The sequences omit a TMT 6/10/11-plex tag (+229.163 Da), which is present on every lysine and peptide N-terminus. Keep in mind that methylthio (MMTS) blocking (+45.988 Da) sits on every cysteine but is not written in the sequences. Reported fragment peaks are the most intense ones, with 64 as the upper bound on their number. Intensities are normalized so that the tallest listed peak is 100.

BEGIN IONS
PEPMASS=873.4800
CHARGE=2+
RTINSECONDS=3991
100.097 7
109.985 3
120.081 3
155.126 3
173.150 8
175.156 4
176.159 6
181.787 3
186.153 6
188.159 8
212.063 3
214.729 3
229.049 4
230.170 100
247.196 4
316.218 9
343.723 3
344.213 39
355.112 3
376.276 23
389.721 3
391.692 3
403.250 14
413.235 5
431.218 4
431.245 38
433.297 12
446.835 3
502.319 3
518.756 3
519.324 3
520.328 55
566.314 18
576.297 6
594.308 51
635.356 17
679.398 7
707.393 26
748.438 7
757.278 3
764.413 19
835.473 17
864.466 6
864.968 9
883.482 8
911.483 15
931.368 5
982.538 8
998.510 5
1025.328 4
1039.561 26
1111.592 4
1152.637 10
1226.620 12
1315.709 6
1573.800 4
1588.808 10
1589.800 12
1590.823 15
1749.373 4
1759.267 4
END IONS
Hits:
  NSYLGFSLDSGK, 0.65
  NSYLGFSIDSGK, 0.35
The I/L forms fit the peaks equally well.
Annotated peaks, taking the likeliest candidate: immonium F 120.081; cleaved tag 230.170; a1+ 316.218; b1+ 344.213; y1+ 376.276; a2+ 403.250; b2-H2O+ 413.235; b2+ 431.245; y2+ 433.297; y3-H2O+ 502.319; y3+ 520.328; a3+ 566.314; b3-H2O+ 576.297; b3+ 594.308; y4+ 635.356; a4+ 679.398; b4+ 707.393; y5+ 748.438; b5+ 764.413; y6+ 835.473; parent-H2O++ 864.466; parent-NH3++ 864.968; a6+ 883.482; b6+ 911.483; y7+ 982.538; b7+ 998.510; y8+ 1039.561; b8+ 1111.592; y9+ 1152.637; b9+ 1226.620; y10+ 1315.709

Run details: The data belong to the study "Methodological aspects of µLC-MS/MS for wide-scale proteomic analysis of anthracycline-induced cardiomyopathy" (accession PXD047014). The analysed material came from Oryctolagus cuniculus. Conditions of this sample: strain: New Zealand White; material: left ventricular myocardium; tmt channels: daunorubicin-treated and saline control, 3 animals each. Peptides were produced with trypsin as the protease. Peptides were fragmented with HCD and the spectra were recorded on Q Exactive.